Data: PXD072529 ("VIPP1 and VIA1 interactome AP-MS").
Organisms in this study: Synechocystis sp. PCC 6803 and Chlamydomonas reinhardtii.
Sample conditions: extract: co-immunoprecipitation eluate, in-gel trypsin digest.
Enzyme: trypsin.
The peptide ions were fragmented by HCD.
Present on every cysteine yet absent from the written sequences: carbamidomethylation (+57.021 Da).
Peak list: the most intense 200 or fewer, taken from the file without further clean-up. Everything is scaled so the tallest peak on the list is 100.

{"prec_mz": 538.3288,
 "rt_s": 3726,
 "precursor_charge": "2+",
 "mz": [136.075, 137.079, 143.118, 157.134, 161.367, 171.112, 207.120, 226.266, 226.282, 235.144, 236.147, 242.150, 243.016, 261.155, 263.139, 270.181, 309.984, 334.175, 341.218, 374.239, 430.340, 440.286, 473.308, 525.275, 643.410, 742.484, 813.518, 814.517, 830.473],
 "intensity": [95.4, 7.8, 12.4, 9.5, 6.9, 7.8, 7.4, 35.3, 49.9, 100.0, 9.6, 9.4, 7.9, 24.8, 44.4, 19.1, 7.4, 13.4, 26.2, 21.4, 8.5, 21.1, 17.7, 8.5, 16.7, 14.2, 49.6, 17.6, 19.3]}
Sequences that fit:
1. YVAVAVVINK (confidence 0.99)
Formula: C51H86N12O13
Precursor error: -0.6 ppm
Backbone bonds with an ion: 6 of 9
Protein match: Eukaryotic translation initiation factor 3 subunit E (CHLRE_12g498100v5, A8JGK5)
Protein positions: 258-267
Species: Chlamydomonas reinhardtii
Observed mass: 1074.643 Da
Peak labels:
m/z 136.075: immonium Y
m/z 137.079: immonium Y isotope
m/z 143.118: VA-CO internal
m/z 171.112: VA internal
m/z 235.144: a2
m/z 236.147: a2 isotope
m/z 242.150: AVA internal
m/z 261.155: y2
m/z 263.139: b2
m/z 270.181: VAV internal
m/z 334.175: b3
m/z 341.218: VAVA internal
m/z 374.239: y3
m/z 473.308: y4
m/z 643.410: y6
m/z 742.484: y7
m/z 813.518: y8
m/z 814.517: y8 isotope